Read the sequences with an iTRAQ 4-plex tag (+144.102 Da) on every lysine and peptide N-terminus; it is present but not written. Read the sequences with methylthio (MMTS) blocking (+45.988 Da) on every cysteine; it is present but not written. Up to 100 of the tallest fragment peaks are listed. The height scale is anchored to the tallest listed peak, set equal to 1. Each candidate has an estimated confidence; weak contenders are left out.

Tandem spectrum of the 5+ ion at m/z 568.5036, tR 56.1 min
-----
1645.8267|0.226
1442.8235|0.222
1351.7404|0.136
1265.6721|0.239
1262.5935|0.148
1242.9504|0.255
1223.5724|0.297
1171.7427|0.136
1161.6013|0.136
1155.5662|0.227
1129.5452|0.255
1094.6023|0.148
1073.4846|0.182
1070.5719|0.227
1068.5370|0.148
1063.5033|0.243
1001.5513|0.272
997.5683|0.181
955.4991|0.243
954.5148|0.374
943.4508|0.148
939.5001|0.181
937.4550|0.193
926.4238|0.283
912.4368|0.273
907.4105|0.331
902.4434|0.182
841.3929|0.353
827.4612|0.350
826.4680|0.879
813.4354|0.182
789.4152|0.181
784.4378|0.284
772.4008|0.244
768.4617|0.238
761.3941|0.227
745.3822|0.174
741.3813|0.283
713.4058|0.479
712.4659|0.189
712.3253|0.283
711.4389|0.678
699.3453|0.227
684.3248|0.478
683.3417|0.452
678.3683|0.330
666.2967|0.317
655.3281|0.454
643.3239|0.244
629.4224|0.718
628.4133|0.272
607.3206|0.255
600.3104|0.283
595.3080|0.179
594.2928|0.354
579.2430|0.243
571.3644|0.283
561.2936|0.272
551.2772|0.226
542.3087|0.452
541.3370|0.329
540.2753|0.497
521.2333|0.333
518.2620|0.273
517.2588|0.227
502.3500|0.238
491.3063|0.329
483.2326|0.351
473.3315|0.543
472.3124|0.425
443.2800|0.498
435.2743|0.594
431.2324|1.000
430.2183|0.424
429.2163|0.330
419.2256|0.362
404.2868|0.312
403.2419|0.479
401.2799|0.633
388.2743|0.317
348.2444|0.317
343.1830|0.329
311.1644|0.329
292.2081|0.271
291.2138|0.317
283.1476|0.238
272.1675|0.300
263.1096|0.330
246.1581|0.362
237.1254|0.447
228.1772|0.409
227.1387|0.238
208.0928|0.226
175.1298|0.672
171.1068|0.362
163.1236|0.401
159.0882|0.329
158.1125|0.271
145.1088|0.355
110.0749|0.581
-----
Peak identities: 518.2620 is y4+ | 813.4354 is y16++ | 600.3104 is b5+ | 784.4378 is b7+ | 483.2326 is b4-H2O+ | 145.1088 is whole tag
Sequence: GSDPVALGMAVAAALVAQGAAEIIEDVR
Confidence in the match: 0.60
Other possibilities: none

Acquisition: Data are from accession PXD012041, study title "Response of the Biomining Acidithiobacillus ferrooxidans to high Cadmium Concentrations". Species sampled: Acidithiobacillus ferrooxidans ATCC 53993. The study asks how the biomining acidophile Acidithiobacillus ferrooxidans ATCC 53993 copes with high cadmium concentrations. Cells grown without cadmium, cells adapted to 100 mM CdSO4 and cells given a 60 min shock in 75 mM CdSO4 were compared by iTRAQ 4-plex quantitative proteomics. The three labelled samples were pooled into one mix, which was injected three times as technical replicates. The sample: strain: ATCC 53993; material: cells; itraq mix: control (114), adapted to 100 mM CdSO4 (115), 60 min shock in 75 mM CdSO4 (116). Protease used: trypsin. Acquisition was done on TripleTOF 5600.